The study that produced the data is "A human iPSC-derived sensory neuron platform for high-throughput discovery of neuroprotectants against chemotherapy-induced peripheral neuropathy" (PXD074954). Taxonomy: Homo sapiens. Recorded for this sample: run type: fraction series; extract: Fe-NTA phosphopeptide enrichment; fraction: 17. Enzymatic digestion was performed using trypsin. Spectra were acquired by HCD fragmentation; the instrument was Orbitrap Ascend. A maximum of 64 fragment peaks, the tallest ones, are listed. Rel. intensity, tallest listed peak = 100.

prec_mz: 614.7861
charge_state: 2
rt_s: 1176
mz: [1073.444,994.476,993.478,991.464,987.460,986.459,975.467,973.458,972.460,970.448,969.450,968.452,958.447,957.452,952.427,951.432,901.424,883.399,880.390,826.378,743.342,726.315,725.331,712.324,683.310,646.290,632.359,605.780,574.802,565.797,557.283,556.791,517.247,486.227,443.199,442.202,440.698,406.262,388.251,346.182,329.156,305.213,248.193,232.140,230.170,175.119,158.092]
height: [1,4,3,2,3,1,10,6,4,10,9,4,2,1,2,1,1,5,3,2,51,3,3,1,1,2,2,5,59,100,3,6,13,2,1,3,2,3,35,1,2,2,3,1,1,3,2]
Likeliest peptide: (tmtpro)-T(ph)PEGNNGR
How sure: confident
Modifications: a TMTpro tag on the N-terminus and phosphorylation on T1
Molecular formula: C40[13C]7H79N14[15N]2O20P
Monoisotopic mass: 1227.5570 Da
Precursor error: +0.6 ppm
Matched intensity: 50%
Bonds covered: 6 of 7
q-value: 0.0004
Measured neutral mass: 1227.558 Da
Residues whose order the peaks leave open: G4-N5
Labelled peaks: 158.09 -> y1-17, 175.12 -> y1, 232.14 -> y2, 305.21 -> cleaved tag, 329.16 -> y3-17, 346.18 -> y3, 443.20 -> y4-17, 486.23 -> b1, 517.25 -> y5, 565.80 -> prec-98(2+), 605.78 -> prec-18(2+), 646.29 -> y6, 712.32 -> b3, 725.33 -> y7-18, 726.32 -> y7-17, 743.34 -> y7